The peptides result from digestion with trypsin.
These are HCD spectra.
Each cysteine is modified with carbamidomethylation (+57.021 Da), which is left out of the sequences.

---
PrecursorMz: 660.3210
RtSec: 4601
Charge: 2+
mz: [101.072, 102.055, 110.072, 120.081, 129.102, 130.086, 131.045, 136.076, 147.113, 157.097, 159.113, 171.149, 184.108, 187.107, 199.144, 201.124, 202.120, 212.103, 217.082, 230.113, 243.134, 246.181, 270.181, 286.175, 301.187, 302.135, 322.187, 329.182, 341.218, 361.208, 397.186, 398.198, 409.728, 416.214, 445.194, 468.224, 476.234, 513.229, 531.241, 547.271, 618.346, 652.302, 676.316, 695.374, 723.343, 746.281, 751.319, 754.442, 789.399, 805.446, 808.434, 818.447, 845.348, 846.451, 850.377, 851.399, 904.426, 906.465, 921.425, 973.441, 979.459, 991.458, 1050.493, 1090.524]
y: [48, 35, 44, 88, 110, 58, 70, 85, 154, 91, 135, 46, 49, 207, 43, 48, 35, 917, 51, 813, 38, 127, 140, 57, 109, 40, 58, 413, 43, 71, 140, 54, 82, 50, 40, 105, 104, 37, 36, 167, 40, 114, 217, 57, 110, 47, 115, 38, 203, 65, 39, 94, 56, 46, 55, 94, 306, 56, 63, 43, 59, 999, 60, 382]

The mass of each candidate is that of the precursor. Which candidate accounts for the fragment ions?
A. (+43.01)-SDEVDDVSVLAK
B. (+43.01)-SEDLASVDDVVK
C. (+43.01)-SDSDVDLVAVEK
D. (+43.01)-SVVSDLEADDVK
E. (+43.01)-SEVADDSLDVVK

D. b and y ions matched: 3 for A, 3 for B, 2 for C, 15 for D and 3 for E.

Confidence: 99%
What each peak is: 147.113: y1+ +K | 246.181: y2+ +V | 361.208: y3+ +D | 476.234: y4+ +D | 547.271: y5+ +A | 676.316: y6+ +E | 789.399: y7+ +L | 904.426: y8+ +D | 991.458: y9+ +S | 1090.524: y10+ +V | 131.045: b1+ +(+43.01)-S | 230.113: b2+ +V | 329.182: b3+ +V | 416.214: b4+ +S | 531.241: b5+ +D | 129.102: y1-H2O+ | 130.086: y1-NH3+ | 973.441: y9-H2O+ | 212.103: b2-H2O+ | 513.229: b5-H2O+ | 202.120: a2+ | 301.187: a3+ | 159.113: internal VS-CO | 171.149: internal VV-CO | 187.107: internal VS | 199.144: internal VV | 243.134: internal LE | 286.175: internal VVS | 302.135: internal VSD | 445.194: internal SDLE | 102.055: Imm-E